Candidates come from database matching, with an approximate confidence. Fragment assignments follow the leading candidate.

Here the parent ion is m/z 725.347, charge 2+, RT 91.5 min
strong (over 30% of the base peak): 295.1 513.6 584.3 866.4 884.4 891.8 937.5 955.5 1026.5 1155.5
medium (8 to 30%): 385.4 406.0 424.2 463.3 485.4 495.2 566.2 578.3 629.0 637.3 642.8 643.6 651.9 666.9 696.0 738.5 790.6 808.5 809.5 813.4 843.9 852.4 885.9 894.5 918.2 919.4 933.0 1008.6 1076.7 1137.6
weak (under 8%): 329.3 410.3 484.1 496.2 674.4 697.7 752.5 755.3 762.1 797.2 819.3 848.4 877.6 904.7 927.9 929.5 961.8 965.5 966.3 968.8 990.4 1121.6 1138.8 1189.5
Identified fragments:
| m/z | ion |
|---|---|
| 1155.5 | b(12) |
| 866.4 | y(8) |
| 937.5 | y(9) |
| 955.5 | b(10) |
| 1026.5 | b(11) |
| 295.1 | y(2) |
| 884.4 | b(9) |
| 584.3 | b(6) |
| 566.2 | y(5) |
| 637.3 | y(6) |
| 495.2 | y(4) |
| 1008.6 | y(10) or b(11)-H2O |
| 738.5 | y(7) |
| 1137.6 | b(12)-H2O |
| 919.4 | y(9)-H2O |
| 813.4 | b(8) |
| 424.2 | y(3) or b(4)-H2O |
| 990.4 | y(10)-H2O |
| 1121.6 | y(11) |
| 1138.8 | b(12)-H2O+i |
| 848.4 | y(8)-H2O |
Peptide call: EAQLAAQTAAAEFE 98%
Elemental formula: C62H96N16O24
Monoisotopic mass: 1448.6783 Da
Intensity explained: 57%
Cleavages seen: 9 of 13
Protein match: Small ribosomal subunit protein uS2B (rps002, Q9P546)
Protein's organism: Schizosaccharomyces pombe
Precursor neutral mass: 1448.679 Da
Residues whose order the peaks leave open: E1-Q3, L4-A5, F13-E14

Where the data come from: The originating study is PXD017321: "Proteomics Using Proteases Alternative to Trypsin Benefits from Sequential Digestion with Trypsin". The sample was taken from Schizosaccharomyces pombe OY26. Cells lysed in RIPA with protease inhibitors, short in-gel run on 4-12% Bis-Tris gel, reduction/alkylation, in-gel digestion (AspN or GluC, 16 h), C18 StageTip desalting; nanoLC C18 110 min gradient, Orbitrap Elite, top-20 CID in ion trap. Recorded for this sample: strain: oy26; material: whole cell lysate; extract: in-gel digest with GluC. Peptides were generated by digestion with Glu-C. MS2 spectra: CID, acquired on LTQ Orbitrap Elite. MS2 resolution: low (0.5 m/z tolerance).